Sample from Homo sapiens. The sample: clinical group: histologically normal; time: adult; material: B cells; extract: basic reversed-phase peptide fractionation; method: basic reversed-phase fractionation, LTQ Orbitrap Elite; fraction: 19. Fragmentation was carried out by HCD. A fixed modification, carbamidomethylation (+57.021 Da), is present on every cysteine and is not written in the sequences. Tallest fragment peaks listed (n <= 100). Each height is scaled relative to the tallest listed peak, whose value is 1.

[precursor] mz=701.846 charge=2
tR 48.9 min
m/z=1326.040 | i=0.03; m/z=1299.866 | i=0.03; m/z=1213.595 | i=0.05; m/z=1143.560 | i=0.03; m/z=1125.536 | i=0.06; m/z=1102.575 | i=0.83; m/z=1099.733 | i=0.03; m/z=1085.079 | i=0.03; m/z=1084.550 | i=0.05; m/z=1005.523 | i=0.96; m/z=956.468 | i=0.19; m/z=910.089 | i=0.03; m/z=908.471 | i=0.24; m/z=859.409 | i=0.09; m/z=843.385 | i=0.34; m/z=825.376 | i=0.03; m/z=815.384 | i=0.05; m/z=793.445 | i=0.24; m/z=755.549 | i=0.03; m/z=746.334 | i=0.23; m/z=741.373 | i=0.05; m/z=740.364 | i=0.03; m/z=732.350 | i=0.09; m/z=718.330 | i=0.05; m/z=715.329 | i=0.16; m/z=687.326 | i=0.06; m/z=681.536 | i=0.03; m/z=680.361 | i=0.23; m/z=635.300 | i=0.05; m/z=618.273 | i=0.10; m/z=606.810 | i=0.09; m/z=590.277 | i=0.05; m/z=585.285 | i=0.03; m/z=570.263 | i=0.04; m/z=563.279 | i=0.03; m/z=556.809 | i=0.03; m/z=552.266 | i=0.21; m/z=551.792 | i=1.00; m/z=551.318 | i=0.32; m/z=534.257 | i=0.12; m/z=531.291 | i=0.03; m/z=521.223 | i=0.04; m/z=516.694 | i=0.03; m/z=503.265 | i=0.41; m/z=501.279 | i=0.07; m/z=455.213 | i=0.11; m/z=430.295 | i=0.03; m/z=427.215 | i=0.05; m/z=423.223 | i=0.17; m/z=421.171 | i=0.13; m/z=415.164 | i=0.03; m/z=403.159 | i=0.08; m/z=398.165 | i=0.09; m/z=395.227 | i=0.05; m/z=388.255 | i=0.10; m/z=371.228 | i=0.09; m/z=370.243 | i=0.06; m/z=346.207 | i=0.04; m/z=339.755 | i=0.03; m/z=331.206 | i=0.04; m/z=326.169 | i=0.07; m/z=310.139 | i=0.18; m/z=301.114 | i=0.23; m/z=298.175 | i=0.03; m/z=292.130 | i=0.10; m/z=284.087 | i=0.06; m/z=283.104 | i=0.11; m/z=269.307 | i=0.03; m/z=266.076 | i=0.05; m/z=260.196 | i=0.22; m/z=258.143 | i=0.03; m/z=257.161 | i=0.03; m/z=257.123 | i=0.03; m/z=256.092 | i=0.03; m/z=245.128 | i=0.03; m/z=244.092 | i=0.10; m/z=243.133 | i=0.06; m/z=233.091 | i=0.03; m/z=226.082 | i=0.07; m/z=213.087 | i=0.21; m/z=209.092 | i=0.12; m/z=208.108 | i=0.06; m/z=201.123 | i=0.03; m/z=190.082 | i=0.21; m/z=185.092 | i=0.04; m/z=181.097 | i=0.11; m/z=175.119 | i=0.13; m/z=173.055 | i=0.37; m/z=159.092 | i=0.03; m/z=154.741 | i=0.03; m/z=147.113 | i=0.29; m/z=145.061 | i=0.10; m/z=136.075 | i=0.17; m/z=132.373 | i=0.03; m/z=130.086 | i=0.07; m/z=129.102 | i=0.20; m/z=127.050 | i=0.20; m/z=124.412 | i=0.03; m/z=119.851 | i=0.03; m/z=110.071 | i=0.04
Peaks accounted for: [(147.11, "y1 +K"), (260.20, "y2 +I"), (388.26, "y3 +Q"), (551.32, "y4 +Y"), (680.36, "y5 +E"), (793.45, "y6 +I"), (908.47, "y7 +D"), (1005.52, "y8 +P"), (503.27, "y8(2+)"), (1102.58, "y9 +P"), (551.79, "y9(2+)"), (173.06, "b2 +GD"), (301.11, "b3 +Q"), (398.17, "b4 +P"), (129.10, "y1-18"), (130.09, "y1-17"), (370.24, "y3-18"), (371.23, "y3-17"), (606.81, "y10-18(2+)"), (283.10, "b3-18"), (284.09, "b3-17"), (145.06, "a2"), (185.09, "int(PD-28)"), (213.09, "int(PD)"), (243.13, "int(IE)"), (244.09, "int(DQ)"), (292.13, "int(YQ)"), (310.14, "int(PPD)"), (326.17, "int(PDI)"), (403.16, "int(EYQ-18)"), (421.17, "int(EYQ)"), (423.22, "int(PPDI)"), (455.21, "int(PDIE)"), (521.22, "int(DIEY)"), (534.26, "int(IEYQ)"), (552.27, "int(PPDIE)"), (618.27, "int(PDIEY)"), (715.33, "int(PPDIEY)"), (746.33, "int(PDIEYQ)"), (136.08, "immonium Y")]
Putative IDs:
  GDQPPDIEYQIK, 99%
PTMs: none
Formula: C62H95N15O22
Intensity explained: 71%
Source protein: Dynamin-2 (DNM2, P50570)
Position in protein: 146-157
Precursor neutral mass: 1401.677 Da